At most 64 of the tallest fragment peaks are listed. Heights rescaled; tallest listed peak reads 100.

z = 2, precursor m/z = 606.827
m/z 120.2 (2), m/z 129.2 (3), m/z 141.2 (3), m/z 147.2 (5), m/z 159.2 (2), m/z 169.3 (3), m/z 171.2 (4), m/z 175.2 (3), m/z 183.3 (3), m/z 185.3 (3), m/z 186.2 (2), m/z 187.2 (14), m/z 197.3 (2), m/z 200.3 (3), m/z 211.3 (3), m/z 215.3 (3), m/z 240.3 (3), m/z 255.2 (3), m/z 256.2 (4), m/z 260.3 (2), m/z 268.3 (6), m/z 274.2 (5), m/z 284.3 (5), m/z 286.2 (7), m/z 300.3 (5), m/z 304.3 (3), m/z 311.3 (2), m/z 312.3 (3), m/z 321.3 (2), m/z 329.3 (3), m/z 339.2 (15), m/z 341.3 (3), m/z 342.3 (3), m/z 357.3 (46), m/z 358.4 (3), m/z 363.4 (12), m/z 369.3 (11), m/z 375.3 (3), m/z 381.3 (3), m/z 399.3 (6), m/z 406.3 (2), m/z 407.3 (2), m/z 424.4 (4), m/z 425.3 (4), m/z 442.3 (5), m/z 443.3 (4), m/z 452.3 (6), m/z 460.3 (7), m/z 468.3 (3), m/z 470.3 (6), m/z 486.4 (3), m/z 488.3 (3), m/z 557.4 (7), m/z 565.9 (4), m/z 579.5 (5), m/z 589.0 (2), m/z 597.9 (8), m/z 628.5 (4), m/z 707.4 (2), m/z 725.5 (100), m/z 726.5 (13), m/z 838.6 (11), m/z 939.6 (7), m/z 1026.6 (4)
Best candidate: AN[Deamidated]STLPAAEPLK (0.98)
Explained intensity: 68% | Cleavages seen: 10 of 11 | Observed mass: 1211.639 Da | Order not fixed by the main ion series: A1-N2
Marked peaks: 147.2 = y1, 260.3 = y2, 357.3 = y3, 486.4 = y4, 557.4 = y5, 628.5 = y6, 725.5 = y7, 363.4 = y7++, 838.6 = y8, 939.6 = y9, 1026.6 = y10, 187.2 = b2, 274.2 = b3, 375.3 = b4, 488.3 = b5, 129.2 = y1-H2O, 339.2 = y3-H2O, 468.3 = y4-H2O, 707.4 = y7-H2O, 256.2 = b3-H2O, 470.3 = b5-H2O, 159.2 = a2, 460.3 = a5, 597.9 = parent-H2O++, 358.4 = y3 M+1, 726.5 = y7 M+1

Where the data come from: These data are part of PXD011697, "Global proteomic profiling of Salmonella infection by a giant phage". The sample: organism: Salmonella enterica serovar Typhimurium; material: cells; medium: M9CA medium with glucose. The peptides result from digestion with trypsin. Measurements were performed with Orbitrap Fusion Lumos as the instrument. Fragment m/z values are accurate only to about 0.5.